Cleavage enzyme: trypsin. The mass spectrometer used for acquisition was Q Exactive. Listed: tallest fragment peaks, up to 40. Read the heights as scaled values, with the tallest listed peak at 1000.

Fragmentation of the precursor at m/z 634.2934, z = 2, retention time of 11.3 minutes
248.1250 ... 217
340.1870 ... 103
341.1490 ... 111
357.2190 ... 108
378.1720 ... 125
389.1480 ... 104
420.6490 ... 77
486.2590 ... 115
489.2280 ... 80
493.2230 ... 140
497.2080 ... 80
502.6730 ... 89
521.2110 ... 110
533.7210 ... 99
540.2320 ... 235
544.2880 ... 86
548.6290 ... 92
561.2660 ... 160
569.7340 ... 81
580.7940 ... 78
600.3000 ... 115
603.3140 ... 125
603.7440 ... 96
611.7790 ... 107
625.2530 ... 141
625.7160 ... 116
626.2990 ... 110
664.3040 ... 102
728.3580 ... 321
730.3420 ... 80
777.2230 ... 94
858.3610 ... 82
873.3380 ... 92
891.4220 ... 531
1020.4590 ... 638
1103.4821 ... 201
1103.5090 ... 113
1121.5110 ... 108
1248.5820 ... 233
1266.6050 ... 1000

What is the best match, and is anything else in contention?
KDIENQYETQ
Match confidence: near certain, 99%

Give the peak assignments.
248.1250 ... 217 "y2+"
340.1870 ... 103 "b3-NH3+"
341.1490 ... 111 "unknown"
357.2190 ... 108 "b3+"
378.1720 ... 125 "unknown"
389.1480 ... 104 "unknown"
420.6490 ... 77 "unknown"
486.2590 ... 115 "b4+"
489.2280 ... 80 "unknown"
493.2230 ... 140 "unknown"
497.2080 ... 80 "unknown"
502.6730 ... 89 "unknown"
521.2110 ... 110 "unknown"
533.7210 ... 99 "unknown"
540.2320 ... 235 "y4+"
544.2880 ... 86 "unknown"
548.6290 ... 92 "unknown"
561.2660 ... 160 "b9++"
569.7340 ... 81 "unknown"
580.7940 ... 78 "unknown"
600.3000 ... 115 "b5+"
603.3140 ... 125 "unknown"
603.7440 ... 96 "unknown"
611.7790 ... 107 "unknown"
625.2530 ... 141 "unknown"
625.7160 ... 116 "unknown"
626.2990 ... 110 "unknown"
664.3040 ... 102 "unknown"
728.3580 ... 321 "b6+"
730.3420 ... 80 "unknown"
777.2230 ... 94 "unknown"
858.3610 ... 82 "unknown"
873.3380 ... 92 "unknown"
891.4220 ... 531 "b7+"
1020.4590 ... 638 "b8+"
1103.4821 ... 201 "unknown"
1103.5090 ... 113 "b9-H2O+"
1121.5110 ... 108 "b9+"
1248.5820 ... 233 "unknown"
1266.6050 ... 1000 "unknown"